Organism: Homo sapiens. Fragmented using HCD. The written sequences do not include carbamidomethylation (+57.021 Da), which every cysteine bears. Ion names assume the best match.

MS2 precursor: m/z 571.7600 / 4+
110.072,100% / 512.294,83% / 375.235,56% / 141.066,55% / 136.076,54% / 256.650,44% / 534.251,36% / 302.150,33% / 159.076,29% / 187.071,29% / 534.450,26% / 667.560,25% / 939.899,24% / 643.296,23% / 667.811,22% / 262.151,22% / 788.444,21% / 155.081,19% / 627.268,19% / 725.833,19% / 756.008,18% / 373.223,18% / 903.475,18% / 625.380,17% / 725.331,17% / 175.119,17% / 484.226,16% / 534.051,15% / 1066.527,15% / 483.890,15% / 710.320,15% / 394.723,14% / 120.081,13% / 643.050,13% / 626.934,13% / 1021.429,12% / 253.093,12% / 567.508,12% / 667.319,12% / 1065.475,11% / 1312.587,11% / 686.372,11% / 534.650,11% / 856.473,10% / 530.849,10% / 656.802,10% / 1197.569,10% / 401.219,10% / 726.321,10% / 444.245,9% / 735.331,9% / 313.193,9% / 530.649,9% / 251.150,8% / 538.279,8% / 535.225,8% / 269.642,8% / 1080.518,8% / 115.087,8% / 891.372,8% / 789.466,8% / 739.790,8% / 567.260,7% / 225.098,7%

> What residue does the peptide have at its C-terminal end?
R = arginine.

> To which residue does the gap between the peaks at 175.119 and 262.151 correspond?
Peak-to-peak difference 87.032; matches serine (S), residue mass 87.032.

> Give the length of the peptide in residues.
Length: 19 residues.

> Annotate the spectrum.
110.072 is H immonium, 136.076 is Y immonium, 141.066 is internal GT-18, 159.076 is internal GT, 175.119 is y1, 225.098 is b2, 251.150 is internal LH, 253.093 is internal HD, 256.650 is y4^2+, 262.151 is y2, 313.193 is y5^2+, 375.235 is y3, 394.723 is y6^2+, 483.890 is y11^3+, 484.226 is y11^3+ isotope, 512.294 is y4, 535.225 is b10-18^2+, 567.260 is parent-18^4+, 567.508 is parent-17^4+, 625.380 is y5, 656.802 is y10^2+, 725.331 is y11^2+, 725.833 is y11^2+ isotope, 739.790 is b13-18^2+, 788.444 is y6, 903.475 is y7, 1065.475 is y18-17^2+, 1066.527 is y8, 1197.569 is y9, 1312.587 is y10

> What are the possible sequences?
  HSDGTISHHDMYDYLHLSR 0.99

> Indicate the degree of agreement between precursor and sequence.
Calc. m/z 571.7605, error -0.8 ppm.